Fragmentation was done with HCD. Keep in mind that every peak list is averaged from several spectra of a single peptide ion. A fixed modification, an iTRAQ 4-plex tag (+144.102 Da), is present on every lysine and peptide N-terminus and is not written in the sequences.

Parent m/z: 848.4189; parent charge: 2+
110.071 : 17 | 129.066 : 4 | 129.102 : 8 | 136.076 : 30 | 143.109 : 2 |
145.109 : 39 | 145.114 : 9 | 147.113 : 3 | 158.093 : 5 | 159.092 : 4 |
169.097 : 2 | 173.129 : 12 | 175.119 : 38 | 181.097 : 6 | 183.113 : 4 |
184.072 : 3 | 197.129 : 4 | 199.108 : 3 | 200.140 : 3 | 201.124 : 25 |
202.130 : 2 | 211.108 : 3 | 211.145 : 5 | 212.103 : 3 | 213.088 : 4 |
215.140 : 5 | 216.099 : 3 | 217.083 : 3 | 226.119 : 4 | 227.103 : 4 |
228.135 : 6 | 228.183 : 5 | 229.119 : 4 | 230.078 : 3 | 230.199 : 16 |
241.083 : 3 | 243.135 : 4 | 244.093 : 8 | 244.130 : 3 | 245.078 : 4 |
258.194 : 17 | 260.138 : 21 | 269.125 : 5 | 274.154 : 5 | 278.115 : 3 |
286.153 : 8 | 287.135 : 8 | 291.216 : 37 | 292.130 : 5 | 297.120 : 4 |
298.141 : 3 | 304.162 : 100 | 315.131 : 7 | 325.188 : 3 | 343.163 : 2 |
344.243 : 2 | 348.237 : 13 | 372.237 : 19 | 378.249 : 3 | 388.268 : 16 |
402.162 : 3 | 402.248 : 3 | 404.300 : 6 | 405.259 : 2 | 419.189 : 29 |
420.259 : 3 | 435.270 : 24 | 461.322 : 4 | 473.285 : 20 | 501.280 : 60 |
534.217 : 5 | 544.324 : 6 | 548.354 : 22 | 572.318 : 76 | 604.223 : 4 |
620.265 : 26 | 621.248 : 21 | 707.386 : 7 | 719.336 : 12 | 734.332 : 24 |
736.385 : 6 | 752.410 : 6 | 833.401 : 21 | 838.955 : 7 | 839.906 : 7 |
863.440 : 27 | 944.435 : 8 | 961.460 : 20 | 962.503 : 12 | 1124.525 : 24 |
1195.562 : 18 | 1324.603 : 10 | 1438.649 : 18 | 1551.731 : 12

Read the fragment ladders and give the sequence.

Charge 2+ and m/z 848.4189 put the neutral mass of the precursor at 1694.823 Da.

From the C-terminus, the y series, with water plus one proton (19.018) as its origin:
y1 175.119: +156.101 = R
y2 304.162: +129.043 = E
y3 419.189: +115.027 = D
y4 534.217: +115.028 = D
y5 621.248: +87.031 = S
y6 734.332: +113.084 = L/I
y7 833.401: +99.069 = V
y8 961.460: +128.059 = Q
y9 1124.525: +163.065 = Y
y10 1195.562: +71.037 = A
y11 1324.603: +129.041 = E
y12 1438.649: +114.046 = N
From: last y ion; to: whole peptide (MH+); difference: 257.18 = L/I with the terminal +144.10

The b-ion series, read from the N-terminus, with a start of 1.007 (one proton):
b1 258.194: +257.187 = L/I with the terminal +144.10
b2 372.237: +114.043 = N
b3 501.280: +129.043 = E
b4 572.318: +71.038 = A
b6 863.440: +291.122 = possibly Q + Y (order not shown)
b7 962.503: +99.063 = V

Peptide matched to the spectrum: INEAYQVLSDDER, computed mass 1694.823 Da. The ladders do not distinguish L from I.

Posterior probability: 0.99
Peak labels:
175.119 y1+
304.162 y2+
419.189 y3+
534.217 y4+
621.248 y5+
734.332 y6+
833.401 y7+
961.460 y8+
1124.525 y9+
1195.562 y10+
1324.603 y11+
1438.649 y12+
258.194 b1+
372.237 b2+
501.280 b3+
572.318 b4+
863.440 b6+
962.503 b7+
158.093 y1-NH3+
286.153 y2-H2O+
287.135 y2-NH3+
402.162 y3-NH3+
604.223 y5-NH3+
944.435 y8-NH3+
230.199 a1+
344.243 a2+
473.285 a3+
544.324 a4+
839.906 prec-NH3++
173.129 internal LS-CO
183.113 internal LS-H2O
200.140 internal QV-CO
201.124 internal LS
216.099 internal NE-CO
217.083 internal DE-CO
228.135 internal QV
244.093 internal NE
245.078 internal DE
292.130 internal YQ
297.120 internal NEA-H2O
315.131 internal NEA
136.076 imm Y
145.109 cleaved tag
202.130 internal LS 13C